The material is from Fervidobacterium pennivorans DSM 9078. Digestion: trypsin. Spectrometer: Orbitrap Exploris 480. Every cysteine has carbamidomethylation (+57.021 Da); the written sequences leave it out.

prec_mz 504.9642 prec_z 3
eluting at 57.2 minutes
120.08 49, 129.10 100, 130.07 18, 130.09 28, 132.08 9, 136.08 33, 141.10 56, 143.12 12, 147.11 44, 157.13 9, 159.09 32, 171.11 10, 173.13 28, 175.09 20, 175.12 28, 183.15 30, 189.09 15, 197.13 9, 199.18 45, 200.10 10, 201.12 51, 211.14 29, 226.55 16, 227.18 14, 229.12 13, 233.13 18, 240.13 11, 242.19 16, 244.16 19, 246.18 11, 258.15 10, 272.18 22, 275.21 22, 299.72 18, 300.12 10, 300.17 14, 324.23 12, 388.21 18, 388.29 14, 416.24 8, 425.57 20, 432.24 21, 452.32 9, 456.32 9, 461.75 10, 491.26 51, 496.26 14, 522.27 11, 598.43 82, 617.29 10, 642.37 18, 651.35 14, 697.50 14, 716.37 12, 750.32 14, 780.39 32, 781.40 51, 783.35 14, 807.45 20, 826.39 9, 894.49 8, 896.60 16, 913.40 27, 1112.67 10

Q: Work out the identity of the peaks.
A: y1 = 147.11, y2 = 275.21, y3 = 388.29, y5 = 598.43, y5²⁺ = 299.72, y6 = 697.50, y8 = 896.60, y10 = 1112.67, b2 = 300.17, b5 = 617.29, y1-H2O = 129.10, y1-NH3 = 130.09, a2 = 272.18, internal PIL = 324.23, internal PILK = 452.32, immonium W = 159.09

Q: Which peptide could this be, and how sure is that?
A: IWTSEAQVPILKK
Confidence: 0.99

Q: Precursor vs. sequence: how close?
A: Expected m/z 504.9643; deviation -0.3 ppm.

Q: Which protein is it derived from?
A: Maltose-binding periplasmic protein (Ferpe_0984, H9UC51), residues 26 to 38.

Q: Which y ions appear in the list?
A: y1, y2, y3, y5, y6, y8 and y10.